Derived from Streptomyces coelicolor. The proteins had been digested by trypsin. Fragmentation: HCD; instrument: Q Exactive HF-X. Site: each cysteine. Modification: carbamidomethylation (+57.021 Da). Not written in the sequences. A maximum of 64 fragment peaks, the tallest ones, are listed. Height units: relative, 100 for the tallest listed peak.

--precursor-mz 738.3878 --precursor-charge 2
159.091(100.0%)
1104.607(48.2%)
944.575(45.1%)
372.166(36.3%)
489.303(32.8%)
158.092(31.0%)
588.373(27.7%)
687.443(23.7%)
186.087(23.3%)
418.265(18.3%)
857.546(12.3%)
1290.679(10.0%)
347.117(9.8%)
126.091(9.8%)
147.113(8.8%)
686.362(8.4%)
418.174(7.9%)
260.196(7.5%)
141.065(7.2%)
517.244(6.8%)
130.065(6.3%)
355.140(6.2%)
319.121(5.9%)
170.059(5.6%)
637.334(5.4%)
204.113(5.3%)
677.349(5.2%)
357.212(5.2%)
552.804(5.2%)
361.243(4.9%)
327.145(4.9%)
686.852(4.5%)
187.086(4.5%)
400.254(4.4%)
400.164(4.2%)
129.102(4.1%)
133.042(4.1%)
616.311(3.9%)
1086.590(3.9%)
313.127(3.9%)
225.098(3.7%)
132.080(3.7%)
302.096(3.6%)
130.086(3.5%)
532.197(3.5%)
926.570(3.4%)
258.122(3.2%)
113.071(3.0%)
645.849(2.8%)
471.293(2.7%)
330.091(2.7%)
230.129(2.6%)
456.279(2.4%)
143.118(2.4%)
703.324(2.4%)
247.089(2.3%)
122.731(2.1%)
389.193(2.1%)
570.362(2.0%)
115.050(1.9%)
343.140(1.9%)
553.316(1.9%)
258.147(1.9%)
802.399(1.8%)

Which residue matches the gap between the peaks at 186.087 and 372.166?
Taking the difference yields 186.079, in agreement with tryptophan (W), residue mass 186.079.

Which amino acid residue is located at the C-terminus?
It is lysine (K).

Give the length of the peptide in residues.
Number of residues: 13.

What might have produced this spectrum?
1. NAWCSK[Acetyl]VVAGTLK (99%)

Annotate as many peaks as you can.
immonium K(ac)-NH3 126.091, y1-H2O 129.102, y1-NH3 130.086, immonium C(cam) 133.042, immonium K(ac) 143.118, y1 147.113, a2 158.092, immonium W 159.091, b2 186.087, int. AW-CO 230.129, int. AW 258.122, int. SK[Acetyl] 258.147, y2 260.196, int. WC-CO 319.121, int. WC 347.117, b3-NH3 355.140, int. SK[Acetyl]V 357.212, y3 361.243, b3 372.166, int. CSK[Acetyl]-H2O 400.164, y4-H2O 400.254, int. CSK[Acetyl] 418.174, y4 418.265, int. SK[Acetyl]VV 456.279, y5-H2O 471.293, y5 489.303, int. CSK[Acetyl]V 517.244, b4 532.197, y10++ 552.804, y6-H2O 570.362, y6 588.373, y11-NH3++ 637.334, y11++ 645.849, y7 687.443, y8 857.546, y9-H2O 926.570, y9 944.575, y10-H2O 1086.590, y10 1104.607, y11 1290.679

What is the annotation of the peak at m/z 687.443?
The m/z 687.443 peak is y7, meaning the last 7 residues (VVAGTLK), charge 1+.

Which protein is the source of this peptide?
Phage tail protein (SCO4252, Q9L0N9), residues 116 to 128.

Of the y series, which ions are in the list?
y1, y2, y3, y4, y5, y6, y7, y8, y9, y10 and y11.